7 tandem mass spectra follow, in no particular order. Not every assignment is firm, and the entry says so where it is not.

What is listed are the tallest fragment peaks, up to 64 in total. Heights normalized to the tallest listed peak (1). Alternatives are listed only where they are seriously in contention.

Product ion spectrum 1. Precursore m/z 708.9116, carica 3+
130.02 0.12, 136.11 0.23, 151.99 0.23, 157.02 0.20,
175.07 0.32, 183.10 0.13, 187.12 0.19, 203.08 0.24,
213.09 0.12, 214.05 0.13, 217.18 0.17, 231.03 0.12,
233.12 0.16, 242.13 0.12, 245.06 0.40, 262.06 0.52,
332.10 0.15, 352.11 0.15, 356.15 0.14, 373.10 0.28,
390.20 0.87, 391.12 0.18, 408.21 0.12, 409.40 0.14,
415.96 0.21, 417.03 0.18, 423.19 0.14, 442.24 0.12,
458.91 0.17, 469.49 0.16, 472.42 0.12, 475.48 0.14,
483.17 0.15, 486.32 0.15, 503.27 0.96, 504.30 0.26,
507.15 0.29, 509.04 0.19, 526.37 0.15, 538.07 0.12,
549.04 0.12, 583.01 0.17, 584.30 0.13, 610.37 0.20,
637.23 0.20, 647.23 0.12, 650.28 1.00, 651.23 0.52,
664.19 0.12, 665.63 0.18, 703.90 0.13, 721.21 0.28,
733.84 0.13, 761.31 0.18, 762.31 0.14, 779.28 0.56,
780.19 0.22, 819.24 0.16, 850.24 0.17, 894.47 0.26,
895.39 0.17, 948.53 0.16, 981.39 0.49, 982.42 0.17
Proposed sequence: VNS[+79.9663]S[+79.9663]GES[+79.9663]GGESDEFLQSR (probable, 95%)
Backbone bonds with an ion: 10 of 17 | From protein: Eukaryotic translation initiation factor 5B (Eif5b, Q05D44) | Observed mass: 2123.713 Da | Order not fixed by the main ion series: V1-N2, S3-G8, G9-E10
Fragment matches:
130.02 0.12 ?, 136.11 0.23 ?, 151.99 0.23 ?, 157.02 0.20 y1-H2O,
175.07 0.32 y1, 183.10 0.13 ?, 187.12 0.19 ?, 203.08 0.24 ?,
213.09 0.12 ?, 214.05 0.13 b2, 217.18 0.17 ?, 231.03 0.12 ?,
233.12 0.16 ?, 242.13 0.12 ?, 245.06 0.40 y2-NH3, 262.06 0.52 y2,
332.10 0.15 ?, 352.11 0.15 ?, 356.15 0.14 ?, 373.10 0.28 y3-NH3,
390.20 0.87 y3, 391.12 0.18 y3 iso1, 408.21 0.12 ?, 409.40 0.14 ?,
415.96 0.21 ?, 417.03 0.18 ?, 423.19 0.14 ?, 442.24 0.12 ?,
458.91 0.17 ?, 469.49 0.16 ?, 472.42 0.12 ?, 475.48 0.14 ?,
483.17 0.15 ?, 486.32 0.15 ?, 503.27 0.96 y4, 504.30 0.26 y4 iso1,
507.15 0.29 b5-H3PO4, 509.04 0.19 ?, 526.37 0.15 ?, 538.07 0.12 ?,
549.04 0.12 ?, 583.01 0.17 ?, 584.30 0.13 y10^2, 610.37 0.20 ?,
637.23 0.20 ?, 647.23 0.12 y12-H3PO4^2, 650.28 1.00 y5, 651.23 0.52 y5 iso1,
664.19 0.12 ?, 665.63 0.18 ?, 703.90 0.13 ?, 721.21 0.28 ?,
733.84 0.13 ?, 761.31 0.18 ?, 762.31 0.14 ?, 779.28 0.56 y6,
780.19 0.22 y6 iso1, 819.24 0.16 b15-H3PO4^2, 850.24 0.17 ?, 894.47 0.26 y7,
895.39 0.17 y7 iso1, 948.53 0.16 ?, 981.39 0.49 y8, 982.42 0.17 y8 iso1

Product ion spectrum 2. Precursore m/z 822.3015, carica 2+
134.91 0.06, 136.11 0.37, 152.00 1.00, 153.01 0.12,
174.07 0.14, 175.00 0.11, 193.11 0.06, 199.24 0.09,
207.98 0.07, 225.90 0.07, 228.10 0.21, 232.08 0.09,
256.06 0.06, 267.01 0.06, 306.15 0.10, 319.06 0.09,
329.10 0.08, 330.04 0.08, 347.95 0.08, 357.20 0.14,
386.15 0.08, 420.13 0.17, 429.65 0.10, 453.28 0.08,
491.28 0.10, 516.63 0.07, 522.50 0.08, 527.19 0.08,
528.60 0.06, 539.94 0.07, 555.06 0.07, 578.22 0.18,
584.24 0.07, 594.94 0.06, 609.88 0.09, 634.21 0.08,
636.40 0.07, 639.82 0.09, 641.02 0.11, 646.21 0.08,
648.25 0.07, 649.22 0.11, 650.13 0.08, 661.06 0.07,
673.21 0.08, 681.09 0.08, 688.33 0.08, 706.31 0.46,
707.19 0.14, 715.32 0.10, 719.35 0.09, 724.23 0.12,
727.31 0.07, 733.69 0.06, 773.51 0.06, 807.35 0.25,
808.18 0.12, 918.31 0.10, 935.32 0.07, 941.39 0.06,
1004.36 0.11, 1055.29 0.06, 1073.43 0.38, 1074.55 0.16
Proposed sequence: TGSES[+79.9663]S[+79.9663]QTGASATSGR (favoured, 65%); TGS[+79.9663]ESS[+79.9663]QTGASATSGR (outside chance, 15%); T[+79.9663]GSESS[+79.9663]QTGASATSGR (outside chance, 10%); TGS[+79.9663]ES[+79.9663]SQTGASATSGR (outside chance, 5%)
The peaks do not settle the modification site.
From protein: Eukaryotic translation initiation factor 4B (Eif4b, Q8BGD9) | Observed mass: 1642.588 Da
Fragment matches (top candidate):
134.91 0.06 ?, 136.11 0.37 ?, 152.00 1.00 ?, 153.01 0.12 ?,
174.07 0.14 ?, 175.00 0.11 y1, 193.11 0.06 ?, 199.24 0.09 ?,
207.98 0.07 ?, 225.90 0.07 ?, 228.10 0.21 b3-H2O, 232.08 0.09 y2,
256.06 0.06 ?, 267.01 0.06 ?, 306.15 0.10 ?, 319.06 0.09 y3,
329.10 0.08 ?, 330.04 0.08 ?, 347.95 0.08 ?, 357.20 0.14 b4-H2O,
386.15 0.08 ?, 420.13 0.17 y4, 429.65 0.10 ?, 453.28 0.08 ?,
491.28 0.10 y5, 516.63 0.07 ?, 522.50 0.08 ?, 527.19 0.08 ?,
528.60 0.06 ?, 539.94 0.07 ?, 555.06 0.07 ?, 578.22 0.18 y6,
584.24 0.07 ?, 594.94 0.06 ?, 609.88 0.09 ?, 634.21 0.08 ?,
636.40 0.07 ?, 639.82 0.09 ?, 641.02 0.11 ?, 646.21 0.08 ?,
648.25 0.07 ?, 649.22 0.11 y7, 650.13 0.08 ?, 661.06 0.07 ?,
673.21 0.08 ?, 681.09 0.08 a6, 688.33 0.08 y8-H2O, 706.31 0.46 y8,
707.19 0.14 y8 iso1, 715.32 0.10 ?, 719.35 0.09 ?, 724.23 0.12 ?,
727.31 0.07 ?, 733.69 0.06 ?, 773.51 0.06 ?, 807.35 0.25 y9,
808.18 0.12 y9 iso1, 918.31 0.10 y10-NH3, 935.32 0.07 y10, 941.39 0.06 ?,
1004.36 0.11 y11-H3PO4, 1055.29 0.06 b11-H3PO4, 1073.43 0.38 ?, 1074.55 0.16 ?

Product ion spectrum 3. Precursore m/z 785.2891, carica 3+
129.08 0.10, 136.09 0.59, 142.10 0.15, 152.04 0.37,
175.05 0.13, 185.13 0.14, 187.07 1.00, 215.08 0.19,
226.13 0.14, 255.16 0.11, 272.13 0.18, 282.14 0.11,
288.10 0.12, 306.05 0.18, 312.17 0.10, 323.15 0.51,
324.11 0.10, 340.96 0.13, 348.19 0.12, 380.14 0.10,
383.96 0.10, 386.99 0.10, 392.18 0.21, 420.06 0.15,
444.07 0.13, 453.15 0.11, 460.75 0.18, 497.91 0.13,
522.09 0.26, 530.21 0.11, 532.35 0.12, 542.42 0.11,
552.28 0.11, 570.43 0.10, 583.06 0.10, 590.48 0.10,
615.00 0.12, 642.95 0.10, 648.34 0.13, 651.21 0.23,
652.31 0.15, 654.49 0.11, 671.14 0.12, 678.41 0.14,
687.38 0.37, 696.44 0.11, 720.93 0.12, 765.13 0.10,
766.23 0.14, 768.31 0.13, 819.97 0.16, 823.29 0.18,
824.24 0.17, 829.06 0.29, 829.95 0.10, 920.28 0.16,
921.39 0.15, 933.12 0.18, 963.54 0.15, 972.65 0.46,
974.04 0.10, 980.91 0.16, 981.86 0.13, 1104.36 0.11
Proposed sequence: DVGT[+79.9663]EPRSDDDS[+79.9663]PGDESYPR (uncertain, 60%); DVGTEPRS[+79.9663]DDDS[+79.9663]PGDESYPR (outside chance, 30%); DVGT[+79.9663]EPRS[+79.9663]DDDSPGDESYPR (outside chance, 10%)
The peaks do not settle the modification site.
From protein: Lysosomal-trafficking regulator (Lyst, P97412) | Observed mass: 2352.845 Da
Fragment matches (top candidate):
129.08 0.10 ?, 136.09 0.59 imm. Y, 142.10 0.15 ?, 152.04 0.37 ?,
175.05 0.13 y1, 185.13 0.14 ?, 187.07 1.00 a2, 215.08 0.19 b2,
226.13 0.14 ?, 255.16 0.11 ?, 272.13 0.18 y2, 282.14 0.11 ?,
288.10 0.12 ?, 306.05 0.18 ?, 312.17 0.10 ?, 323.15 0.51 ?,
324.11 0.10 ?, 340.96 0.13 ?, 348.19 0.12 ?, 380.14 0.10 ?,
383.96 0.10 ?, 386.99 0.10 ?, 392.18 0.21 ?, 420.06 0.15 ?,
444.07 0.13 ?, 453.15 0.11 b4, 460.75 0.18 y8^2, 497.91 0.13 ?,
522.09 0.26 y4, 530.21 0.11 ?, 532.35 0.12 ?, 542.42 0.11 ?,
552.28 0.11 ?, 570.43 0.10 ?, 583.06 0.10 ?, 590.48 0.10 ?,
615.00 0.12 ?, 642.95 0.10 ?, 648.34 0.13 ?, 651.21 0.23 y5,
652.31 0.15 ?, 654.49 0.11 ?, 671.14 0.12 ?, 678.41 0.14 ?,
687.38 0.37 ?, 696.44 0.11 ?, 720.93 0.12 ?, 765.13 0.10 ?,
766.23 0.14 y6 or b13^2, 768.31 0.13 ?, 819.97 0.16 ?, 823.29 0.18 y7,
824.24 0.17 ?, 829.06 0.29 ?, 829.95 0.10 ?, 920.28 0.16 y8,
921.39 0.15 ?, 933.12 0.18 ?, 963.54 0.15 ?, 972.65 0.46 ?,
974.04 0.10 ?, 980.91 0.16 ?, 981.86 0.13 ?, 1104.36 0.11 y10-H3PO4

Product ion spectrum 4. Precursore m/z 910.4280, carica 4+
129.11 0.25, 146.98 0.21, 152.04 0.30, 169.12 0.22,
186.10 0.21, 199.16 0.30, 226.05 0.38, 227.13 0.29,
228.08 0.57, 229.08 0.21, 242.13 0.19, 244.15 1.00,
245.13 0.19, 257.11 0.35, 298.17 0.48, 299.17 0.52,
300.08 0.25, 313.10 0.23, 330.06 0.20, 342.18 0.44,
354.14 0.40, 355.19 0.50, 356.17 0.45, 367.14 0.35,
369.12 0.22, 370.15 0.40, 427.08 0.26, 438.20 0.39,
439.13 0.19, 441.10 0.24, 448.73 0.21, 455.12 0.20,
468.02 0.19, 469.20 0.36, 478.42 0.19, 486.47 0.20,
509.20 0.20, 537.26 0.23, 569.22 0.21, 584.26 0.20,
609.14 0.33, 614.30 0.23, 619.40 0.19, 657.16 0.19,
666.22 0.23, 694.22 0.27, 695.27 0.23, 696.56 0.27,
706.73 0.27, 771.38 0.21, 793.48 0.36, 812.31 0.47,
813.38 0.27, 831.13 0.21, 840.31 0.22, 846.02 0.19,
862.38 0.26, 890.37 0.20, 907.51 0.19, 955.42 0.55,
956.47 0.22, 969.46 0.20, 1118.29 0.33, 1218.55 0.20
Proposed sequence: none found
Observed mass: 3637.683 Da

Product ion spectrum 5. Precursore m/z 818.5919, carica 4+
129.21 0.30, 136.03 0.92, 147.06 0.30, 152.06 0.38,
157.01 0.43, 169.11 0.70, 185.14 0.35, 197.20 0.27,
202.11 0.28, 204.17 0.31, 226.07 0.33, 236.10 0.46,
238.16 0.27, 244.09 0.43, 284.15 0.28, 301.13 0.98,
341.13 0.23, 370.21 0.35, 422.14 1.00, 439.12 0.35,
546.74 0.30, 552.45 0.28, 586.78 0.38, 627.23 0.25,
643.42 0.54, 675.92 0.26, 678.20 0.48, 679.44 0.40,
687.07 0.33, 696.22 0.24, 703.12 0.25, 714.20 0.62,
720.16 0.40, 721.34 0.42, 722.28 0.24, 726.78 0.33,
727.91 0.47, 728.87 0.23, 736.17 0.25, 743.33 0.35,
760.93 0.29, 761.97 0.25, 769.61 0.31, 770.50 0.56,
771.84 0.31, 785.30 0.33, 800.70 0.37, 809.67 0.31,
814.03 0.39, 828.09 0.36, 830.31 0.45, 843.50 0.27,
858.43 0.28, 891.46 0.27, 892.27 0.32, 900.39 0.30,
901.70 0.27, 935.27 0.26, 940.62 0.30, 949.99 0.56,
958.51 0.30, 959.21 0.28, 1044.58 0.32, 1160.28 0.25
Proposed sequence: SSS[+79.9663]PSSPAAVNHHSSSDISPVSNESTSSS[+79.9663]PGK (outside chance, 25%); SS[+79.9663]SPSSPAAVNHHSSSDISPVSNESTSSS[+79.9663]PGK (outside chance, 20%); SSSPSS[+79.9663]PAAVNHHSSSDISPVSNESTSSS[+79.9663]PGK (outside chance, 10%); S[+79.9663]SSPSSPAAVNHHSSSDISPVSNESTSSS[+79.9663]PGK (outside chance, 5%)
The peaks do not settle the modification site.
Observed mass: 3270.338 Da
Fragment matches (top candidate):
129.21 0.30 y1-H2O, 136.03 0.92 ?, 147.06 0.30 y1, 152.06 0.38 ?,
157.01 0.43 ?, 169.11 0.70 ?, 185.14 0.35 ?, 197.20 0.27 ?,
202.11 0.28 ?, 204.17 0.31 y2, 226.07 0.33 ?, 236.10 0.46 ?,
238.16 0.27 ?, 244.09 0.43 b3-H3PO4, 284.15 0.28 y3-NH3, 301.13 0.98 y3,
341.13 0.23 b4-H3PO4, 370.21 0.35 y4-H3PO4, 422.14 1.00 ?, 439.12 0.35 b4,
546.74 0.30 ?, 552.45 0.28 ?, 586.78 0.38 ?, 627.23 0.25 ?,
643.42 0.54 ?, 675.92 0.26 ?, 678.20 0.48 ?, 679.44 0.40 ?,
687.07 0.33 ?, 696.22 0.24 ?, 703.12 0.25 ?, 714.20 0.62 ?,
720.16 0.40 ?, 721.34 0.42 ?, 722.28 0.24 ?, 726.78 0.33 ?,
727.91 0.47 ?, 728.87 0.23 ?, 736.17 0.25 ?, 743.33 0.35 y7,
760.93 0.29 ?, 761.97 0.25 ?, 769.61 0.31 ?, 770.50 0.56 ?,
771.84 0.31 b23^3, 785.30 0.33 ?, 800.70 0.37 b16^2, 809.67 0.31 b17-H3PO4^2,
814.03 0.39 precursor-H2O^4, 828.09 0.36 ?, 830.31 0.45 y8, 843.50 0.27 ?,
858.43 0.28 b17^2, 891.46 0.27 ?, 892.27 0.32 ?, 900.39 0.30 ?,
901.70 0.27 ?, 935.27 0.26 ?, 940.62 0.30 ?, 949.99 0.56 ?,
958.51 0.30 ?, 959.21 0.28 y9, 1044.58 0.32 ?, 1160.28 0.25 y11

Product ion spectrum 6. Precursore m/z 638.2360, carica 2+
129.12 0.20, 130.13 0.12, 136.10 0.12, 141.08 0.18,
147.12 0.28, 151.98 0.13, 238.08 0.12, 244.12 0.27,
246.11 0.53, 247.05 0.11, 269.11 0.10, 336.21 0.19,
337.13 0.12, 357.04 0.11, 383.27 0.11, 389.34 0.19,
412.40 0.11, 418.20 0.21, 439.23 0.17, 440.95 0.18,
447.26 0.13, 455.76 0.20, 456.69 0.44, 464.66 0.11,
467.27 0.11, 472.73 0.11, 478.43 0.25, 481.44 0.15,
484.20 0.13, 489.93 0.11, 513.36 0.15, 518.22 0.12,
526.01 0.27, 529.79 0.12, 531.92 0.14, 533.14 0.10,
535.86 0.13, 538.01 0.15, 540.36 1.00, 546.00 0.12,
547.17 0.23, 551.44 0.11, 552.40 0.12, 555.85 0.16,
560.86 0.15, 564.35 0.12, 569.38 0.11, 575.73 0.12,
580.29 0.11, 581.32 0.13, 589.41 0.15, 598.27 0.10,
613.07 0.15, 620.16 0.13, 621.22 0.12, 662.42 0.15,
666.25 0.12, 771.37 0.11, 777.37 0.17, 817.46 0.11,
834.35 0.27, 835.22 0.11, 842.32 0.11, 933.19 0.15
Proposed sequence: S[+79.9663]VS[+79.9663]ASHEGDVK (secure, 98%)
Backbone bonds with an ion: 6 of 10 | From protein: Delta(14)-sterol reductase LBR (Lbr, Q3U9G9) | Observed mass: 1274.457 Da | Order not fixed by the main ion series: S1-S3, S5-H6, G8-D9
Fragment matches:
129.12 0.20 y1-H2O, 130.13 0.12 ?, 136.10 0.12 ?, 141.08 0.18 ?,
147.12 0.28 y1, 151.98 0.13 ?, 238.08 0.12 ?, 244.12 0.27 ?,
246.11 0.53 y2, 247.05 0.11 ?, 269.11 0.10 ?, 336.21 0.19 ?,
337.13 0.12 ?, 357.04 0.11 ?, 383.27 0.11 ?, 389.34 0.19 ?,
412.40 0.11 ?, 418.20 0.21 y4, 439.23 0.17 ?, 440.95 0.18 ?,
447.26 0.13 ?, 455.76 0.20 ?, 456.69 0.44 y9-H3PO4^2, 464.66 0.11 ?,
467.27 0.11 ?, 472.73 0.11 ?, 478.43 0.25 ?, 481.44 0.15 ?,
484.20 0.13 ?, 489.93 0.11 ?, 513.36 0.15 ?, 518.22 0.12 ?,
526.01 0.27 ?, 529.79 0.12 ?, 531.92 0.14 ?, 533.14 0.10 ?,
535.86 0.13 ?, 538.01 0.15 ?, 540.36 1.00 ?, 546.00 0.12 ?,
547.17 0.23 y5, 551.44 0.11 ?, 552.40 0.12 ?, 555.85 0.16 ?,
560.86 0.15 ?, 564.35 0.12 ?, 569.38 0.11 ?, 575.73 0.12 ?,
580.29 0.11 ?, 581.32 0.13 ?, 589.41 0.15 precursor-H3PO4^2, 598.27 0.10 ?,
613.07 0.15 ?, 620.16 0.13 ?, 621.22 0.12 ?, 662.42 0.15 ?,
666.25 0.12 ?, 771.37 0.11 y7, 777.37 0.17 ?, 817.46 0.11 ?,
834.35 0.27 ?, 835.22 0.11 ?, 842.32 0.11 y8, 933.19 0.15 ?

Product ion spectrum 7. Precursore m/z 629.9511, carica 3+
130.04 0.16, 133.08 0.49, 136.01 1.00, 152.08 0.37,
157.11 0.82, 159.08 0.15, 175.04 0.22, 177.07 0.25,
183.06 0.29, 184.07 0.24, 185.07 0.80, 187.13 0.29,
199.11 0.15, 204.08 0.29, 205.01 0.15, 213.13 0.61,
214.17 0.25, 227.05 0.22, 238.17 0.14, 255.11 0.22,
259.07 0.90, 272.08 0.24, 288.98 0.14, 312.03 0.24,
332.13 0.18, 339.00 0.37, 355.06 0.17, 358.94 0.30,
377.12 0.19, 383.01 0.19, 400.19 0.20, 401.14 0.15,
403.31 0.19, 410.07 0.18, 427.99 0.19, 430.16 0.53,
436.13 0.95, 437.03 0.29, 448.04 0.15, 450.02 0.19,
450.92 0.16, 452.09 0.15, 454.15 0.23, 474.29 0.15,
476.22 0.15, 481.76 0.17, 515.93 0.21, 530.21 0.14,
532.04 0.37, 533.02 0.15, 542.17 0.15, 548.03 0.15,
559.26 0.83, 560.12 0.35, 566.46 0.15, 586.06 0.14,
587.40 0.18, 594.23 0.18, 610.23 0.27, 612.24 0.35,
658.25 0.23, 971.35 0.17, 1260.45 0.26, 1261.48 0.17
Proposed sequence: no peptide assigned
Observed mass: 1886.831 Da

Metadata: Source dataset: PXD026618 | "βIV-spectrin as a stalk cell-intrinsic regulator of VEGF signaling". The analysed material came from Mus musculus. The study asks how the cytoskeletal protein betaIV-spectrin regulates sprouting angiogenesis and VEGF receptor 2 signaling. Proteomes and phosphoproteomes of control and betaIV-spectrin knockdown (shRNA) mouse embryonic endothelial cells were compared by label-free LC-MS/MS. Cell lysates in-gel digested with trypsin or in-solution digested with sequential TiO2/Fe-NTA phosphopeptide enrichment (n=3 per group); nanoLC-ESI-MS/MS positive mode on Orbitrap Fusion Lumos; Mascot/Scaffold search, Progenesis label-free quantification. The instrument used was Orbitrap Fusion Lumos. Fragment m/z values are accurate only to about 0.5.